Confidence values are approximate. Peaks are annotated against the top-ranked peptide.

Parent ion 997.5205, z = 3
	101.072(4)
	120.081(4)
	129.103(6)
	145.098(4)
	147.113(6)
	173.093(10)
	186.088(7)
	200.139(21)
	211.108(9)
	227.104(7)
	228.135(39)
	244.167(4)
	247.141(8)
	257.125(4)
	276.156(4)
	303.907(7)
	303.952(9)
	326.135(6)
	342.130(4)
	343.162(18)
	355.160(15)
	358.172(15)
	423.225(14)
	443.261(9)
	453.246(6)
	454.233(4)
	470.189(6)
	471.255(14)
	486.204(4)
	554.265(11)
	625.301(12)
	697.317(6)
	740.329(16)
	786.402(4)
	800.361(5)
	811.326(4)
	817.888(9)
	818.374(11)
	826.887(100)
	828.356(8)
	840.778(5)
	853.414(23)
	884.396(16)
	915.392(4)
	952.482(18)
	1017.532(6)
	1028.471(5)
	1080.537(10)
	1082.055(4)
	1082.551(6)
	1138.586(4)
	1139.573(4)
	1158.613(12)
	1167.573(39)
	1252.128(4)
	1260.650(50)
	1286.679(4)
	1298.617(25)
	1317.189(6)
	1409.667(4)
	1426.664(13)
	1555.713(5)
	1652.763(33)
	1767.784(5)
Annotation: 101.072 imm(Q); 120.081 imm(F); 129.103 y1-18; 145.098 a2; 147.113 y1; 173.093 b2; 244.167 y2; 257.125 internal AGQ; 358.172 b4; 443.261 a5; 453.246 b5-18; 454.233 b5-17; 471.255 b5; 786.402 y7-18; 1017.532 y19^2+; 1082.055 y20^2+; 1082.551 y20^2+ M+1; 1138.586 y21^2+; 1158.613 y11; 1252.128 y23-17^2+; 1260.650 y23^2+; 1317.189 y24^2+
Rank 1: TAGQLPFLEGEIFDSVKPGLSAFVDQPK
Confidence: 0.90
Modifications: none | Molecular formula: C138H212N32O42 | Theoretical neutral mass: 2989.5437 Da | Precursor error: -1.3 ppm | Intensity explained: 24% | Cleavages seen: 9 of 27 | Protein: Ectonucleoside triphosphate diphosphohydrolase 5 (Entpd5, Q9WUZ9) | Protein positions: 70-97
Probable second peptide in the scan: NLDPEQMSQVLDAMFEK (2+), giving 228.135 b2; 276.156 y2; 343.162 b3; 423.225 y3; 554.265 y4; 625.301 y5; 697.317 b6; 740.329 y6; 828.356 b7; 853.414 y7; 915.392 b8; 952.482 y8; 1080.537 y9; 1167.573 y10; 1298.617 y11; 1426.664 y12; 1555.713 y13; 1652.763 y14; 1767.784 y15

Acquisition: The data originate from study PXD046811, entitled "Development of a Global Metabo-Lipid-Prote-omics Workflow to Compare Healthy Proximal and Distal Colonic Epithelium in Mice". The sample was sourced from Mus musculus. Sample conditions: genotype: wild type; health: healthy. The sample was digested using trypsin. Acquisition details: instrument Q Exactive HF-X, fragmentation HCD.